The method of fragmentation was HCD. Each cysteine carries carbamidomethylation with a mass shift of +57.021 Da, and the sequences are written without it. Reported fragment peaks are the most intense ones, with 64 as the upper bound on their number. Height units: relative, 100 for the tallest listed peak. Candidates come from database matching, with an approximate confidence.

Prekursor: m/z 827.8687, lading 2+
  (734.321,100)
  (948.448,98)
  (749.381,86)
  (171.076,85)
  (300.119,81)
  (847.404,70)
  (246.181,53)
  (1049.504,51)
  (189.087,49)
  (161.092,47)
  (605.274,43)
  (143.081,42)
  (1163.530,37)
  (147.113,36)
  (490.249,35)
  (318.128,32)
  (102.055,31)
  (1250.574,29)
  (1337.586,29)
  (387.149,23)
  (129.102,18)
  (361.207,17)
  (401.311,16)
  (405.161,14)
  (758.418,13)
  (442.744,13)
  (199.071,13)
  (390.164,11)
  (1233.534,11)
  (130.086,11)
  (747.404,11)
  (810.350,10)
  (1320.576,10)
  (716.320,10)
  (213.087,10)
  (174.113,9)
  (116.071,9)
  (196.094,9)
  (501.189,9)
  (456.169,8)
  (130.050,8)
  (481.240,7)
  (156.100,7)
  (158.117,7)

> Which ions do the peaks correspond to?
Imm-E (102.055), y1-H2O (129.102), y1-NH3 (130.086), y1 (147.113), a2 (161.092), b2-H2O (171.076), b2 (189.087), y2 (246.181), b3-H2O (300.119), b3 (318.128), y3 (361.207), b4-H2O (387.149), internal SSNT (390.164), b4 (405.161), y4 (490.249), y5 (605.274), y6 (734.321), y7 (847.404), y8 (948.448), y9 (1049.504), y10 (1163.530), y11-NH3 (1233.534), y11 (1250.574), y12-NH3 (1320.576)

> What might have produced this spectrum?
STESSNTTIEDEDVK
Confidence: 99%

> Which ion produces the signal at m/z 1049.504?
The ion observed at m/z 1049.504 is y9. It represents the last 9 residues (TTIEDEDVK), charge 1+.

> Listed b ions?
b2, b3 and b4.

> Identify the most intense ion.
The identity of the m/z 734.321 peak is y6: the last 6 residues (EDEDVK), charge 1+.

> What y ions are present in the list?
y1, y2, y3, y4, y5, y6, y7, y8, y9, y10 and y11.